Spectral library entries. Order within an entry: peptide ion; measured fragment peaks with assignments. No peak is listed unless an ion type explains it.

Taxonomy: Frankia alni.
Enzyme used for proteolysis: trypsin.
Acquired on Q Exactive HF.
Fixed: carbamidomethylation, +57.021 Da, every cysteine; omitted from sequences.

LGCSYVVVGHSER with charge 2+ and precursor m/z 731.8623
133.043 34 imm C(cam)
585.275 95 y5
684.339 63 y6
783.411 100 y7
882.479 63 y8
1132.572 66 y10
Chance of being right: 99%

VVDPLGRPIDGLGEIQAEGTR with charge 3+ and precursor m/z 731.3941
171.149 48 a2
175.119 3 y1
183.149 2 int PL-CO
187.071 2 int GE
199.144 23 b2
211.144 1 int PL
215.102 2 int VD
242.149 2 int IQ
314.171 13 b3
322.161 3 y6-H2O 2+
326.171 2 int DPL
333.188 9 y3
387.710 2 y7 2+
424.268 3 int PLGR
462.230 6 y4
533.268 19 y5
643.316 3 y6-H2O
644.301 5 y6-NH3
661.326 24 y6
774.411 13 y7
834.938 11 y16 2+
891.480 7 y17 2+
903.453 5 y8
931.003 5 y18-H2O 2+
931.498 6 y18-NH3 2+
940.006 100 y18 2+
960.476 16 y9
988.518 3 y19-H2O 2+
989.016 6 y19-H2O 2+ M+1
997.518 54 y19 2+
1047.052 6 y20 2+
1062.604 3 b10
1119.613 3 b11
1130.582 17 y11
1232.700 2 b12
1245.601 2 y12
1418.772 4 b14
1455.749 3 y14
Chance of being right: 99%

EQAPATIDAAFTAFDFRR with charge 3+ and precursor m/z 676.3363
141.102 10 int AP-CO
169.097 11 int AP
173.092 3 int AT
175.119 13 y1
187.144 3 int TI-CO
197.129 3 int TI-H2O
215.138 4 int TI
239.649 3 y3 2+
240.098 47 b2-H2O
252.134 5 int PAT-H2O
258.109 16 b2
270.145 8 int PAT
311.135 15 b3-H2O
329.145 4 b3
478.290 13 y3
498.257 4 int PATID
566.957 12 y15 3+
601.306 30 y10 2+
658.822 21 y11 2+
715.365 15 y12 2+
765.888 43 y13 2+
792.406 5 y14-H2O 2+
794.400 3 y6-NH3
801.407 32 y14 2+
840.932 5 y15-H2O 2+
841.430 6 y15-H2O 2+ M+1
849.934 100 y15 2+
876.445 5 y16-H2O 2+
885.453 36 y16 2+
1042.518 4 y8-NH3
1299.620 4 y11-NH3
Chance of being right: 99%

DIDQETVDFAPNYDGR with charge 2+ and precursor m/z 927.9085
136.076 29 imm Y
175.119 15 y1
201.123 36 a2
229.118 15 b2
232.140 43 y2
244.091 24 int DQ
344.146 9 b3
721.328 100 y6
792.357 64 y7
939.428 42 y8
1054.457 69 y9
1153.528 36 y10
1254.567 44 y11
Chance of being right: 99%